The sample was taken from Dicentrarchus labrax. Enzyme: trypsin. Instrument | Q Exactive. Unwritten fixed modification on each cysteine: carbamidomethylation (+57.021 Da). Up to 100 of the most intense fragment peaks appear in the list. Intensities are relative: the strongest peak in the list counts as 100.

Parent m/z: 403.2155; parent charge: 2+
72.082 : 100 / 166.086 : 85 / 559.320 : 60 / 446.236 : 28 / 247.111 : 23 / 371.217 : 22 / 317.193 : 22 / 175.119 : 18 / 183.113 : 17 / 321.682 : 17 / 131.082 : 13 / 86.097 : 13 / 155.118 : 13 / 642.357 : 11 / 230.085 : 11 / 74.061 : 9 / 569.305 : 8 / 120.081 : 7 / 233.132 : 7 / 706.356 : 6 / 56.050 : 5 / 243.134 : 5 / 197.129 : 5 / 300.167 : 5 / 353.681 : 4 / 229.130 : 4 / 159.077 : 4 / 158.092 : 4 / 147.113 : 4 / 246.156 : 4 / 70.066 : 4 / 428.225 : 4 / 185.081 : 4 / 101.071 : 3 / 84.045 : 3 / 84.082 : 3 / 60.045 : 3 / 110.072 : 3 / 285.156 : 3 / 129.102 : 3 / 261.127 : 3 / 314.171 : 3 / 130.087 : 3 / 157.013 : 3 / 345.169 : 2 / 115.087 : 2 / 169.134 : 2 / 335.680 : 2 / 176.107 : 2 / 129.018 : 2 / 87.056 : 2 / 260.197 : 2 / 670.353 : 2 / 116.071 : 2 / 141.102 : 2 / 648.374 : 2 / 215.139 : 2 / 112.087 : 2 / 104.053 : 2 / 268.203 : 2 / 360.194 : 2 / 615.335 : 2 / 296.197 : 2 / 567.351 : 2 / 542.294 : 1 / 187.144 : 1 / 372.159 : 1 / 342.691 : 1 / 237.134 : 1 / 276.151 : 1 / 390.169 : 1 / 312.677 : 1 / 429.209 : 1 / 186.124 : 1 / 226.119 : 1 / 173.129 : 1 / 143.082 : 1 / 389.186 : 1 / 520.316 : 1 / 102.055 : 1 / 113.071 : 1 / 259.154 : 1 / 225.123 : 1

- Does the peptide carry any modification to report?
  Yes, the peptide is modified: oxidation on M2.

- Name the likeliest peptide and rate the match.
  VM(+15.99)LEAAR [0.99]

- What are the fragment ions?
  y1 (175.119), y2 (246.156), y3 (317.193), y4 (446.236), y5 (559.320), y6 (706.356), y6^2+ (353.681), b2 (247.111), b3 (360.194), y1-NH3 (158.092), y2-NH3 (229.130), y3-NH3 (300.167), y4-H2O (428.225), y4-NH3 (429.209), y5-NH3 (542.294), y6-CH4SO (642.357), y6-CH4SO^2+ (321.682), y6-NH3^2+ (345.169), b2-CH4SO (183.113), b3-CH4SO (296.197), p-CH4SO^2+ (371.217), int(AA-CO) (115.087), int(AA) (143.082), int(LE-CO) (215.139), int(LE-H2O) (225.123), int(M(+15.99)L-CO) (233.132), int(LE) (243.134), int(M(+15.99)L) (261.127), int(LEA) (314.171), int(M(+15.99)LE-H2O) (372.159), int(M(+15.99)LE) (390.169), immonium V (72.082), immonium E-H2O (84.045), immonium L/I (86.097), immonium E (102.055), immonium M (104.053), immonium R-NH3 (112.087)